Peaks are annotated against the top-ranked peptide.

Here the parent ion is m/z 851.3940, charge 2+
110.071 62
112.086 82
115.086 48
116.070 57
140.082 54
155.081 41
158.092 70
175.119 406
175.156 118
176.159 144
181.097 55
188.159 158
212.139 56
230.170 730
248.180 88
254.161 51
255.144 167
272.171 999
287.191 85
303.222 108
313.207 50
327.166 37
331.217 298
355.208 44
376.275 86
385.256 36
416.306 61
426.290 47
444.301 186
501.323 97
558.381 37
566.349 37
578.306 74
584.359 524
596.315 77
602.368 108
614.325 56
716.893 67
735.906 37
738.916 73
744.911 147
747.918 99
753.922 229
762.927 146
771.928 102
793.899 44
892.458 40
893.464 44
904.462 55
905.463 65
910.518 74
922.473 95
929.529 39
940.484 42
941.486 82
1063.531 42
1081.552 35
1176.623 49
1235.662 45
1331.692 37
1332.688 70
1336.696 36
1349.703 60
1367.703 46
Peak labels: 175.12: y1, 272.17: y2, 331.22: b1, 444.30: b2, 501.32: b3, 158.09: y1-NH3, 254.16: y2-H2O, 255.14: y2-NH3, 355.21: y3-H3PO4, 596.32: y6-H3PO4, 922.47: y9-H3PO4, 426.29: b2-H2O, 584.36: b4-H3PO4, 910.52: b7-H3PO4, 303.22: a1, 416.31: a2, 155.08: PG internal, 327.17: PTQ internal, 112.09: imm(R-NH3), 230.17: cleaved tag
Suggested sequence: (+229.16)-TLGT(+79.97)PTQPGST(+79.97)PR [high, 90%]; (+229.16)-TLGTPT(+79.97)QPGST(+79.97)PR [very low, 5%]
Modified residues: a TMT 6/10/11-plex tag on the N-terminus, phosphorylation on T4 and phosphorylation on T11
Molecular formula: C63[13C]4H115N18[15N]O28P2
Calculated mass: 1700.7739 Da
Mass error: -0.2 ppm
Backbone bonds with an ion: 5 of 12
Protein match: Nucleoporin NUP35 (NUP35, Q8NFH5)
Neutral mass: 1700.773 Da

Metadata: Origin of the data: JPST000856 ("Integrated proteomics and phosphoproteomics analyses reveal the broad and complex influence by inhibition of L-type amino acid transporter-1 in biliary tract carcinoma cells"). This sample is of Homo sapiens origin. Conditions of this sample: strain: KKU-213; material: biliary tract cancer cells; extract: IMAC phosphopeptide enrichment. Protease for the digest: trypsin. Spectrometer: Q Exactive.